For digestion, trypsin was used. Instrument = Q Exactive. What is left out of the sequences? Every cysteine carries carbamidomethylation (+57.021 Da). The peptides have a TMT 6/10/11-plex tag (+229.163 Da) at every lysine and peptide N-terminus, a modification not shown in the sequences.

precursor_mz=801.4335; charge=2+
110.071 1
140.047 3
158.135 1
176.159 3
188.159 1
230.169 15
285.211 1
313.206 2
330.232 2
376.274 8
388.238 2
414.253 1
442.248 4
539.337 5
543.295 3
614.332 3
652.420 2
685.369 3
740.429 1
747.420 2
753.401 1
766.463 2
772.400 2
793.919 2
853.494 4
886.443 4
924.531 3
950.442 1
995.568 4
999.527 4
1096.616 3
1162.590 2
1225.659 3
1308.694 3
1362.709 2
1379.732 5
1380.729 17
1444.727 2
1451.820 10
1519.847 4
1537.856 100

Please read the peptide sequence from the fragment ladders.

Neutral precursor mass: 1600.852 Da, from m/z 801.4335 at charge 2+.

y ladder as read from the C-terminus, with water plus a proton (19.018) as the base:
y1 376.274: +357.256 = K(+229.16)
y2 539.337: +163.063 = Y
y3 652.420: +113.083 = L/I
y4 766.463: +114.043 = N
y5 853.494: +87.031 = S
y6 924.531: +71.037 = A
y7 995.568: +71.037 = A
y8 1096.616: +101.048 = T
y9 1225.659: +129.043 = E
MH+ exceeds the last y ion by 376.20, corresponding to M(+15.99) with the terminal +229.16

The peptide comes out as M[Oxidation]ETAASNLYK, calculated mass 1600.854 Da. Telling L from I takes more than these masses.

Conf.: 0.99
Interpreted peaks: cleaved tag (230.17), y1 (376.27), b2-CH4SO (442.25), y2 (539.34), b3-CH4SO (543.30), b4-CH4SO (614.33), y3 (652.42), b5-CH4SO (685.37), y4 (766.46), b6-CH4SO (772.40), y5 (853.49), b7-CH4SO (886.44), y6 (924.53), b7 (950.44), y7 (995.57), b8-CH4SO (999.53), y8 (1096.62), b9-CH4SO (1162.59), y9 (1225.66)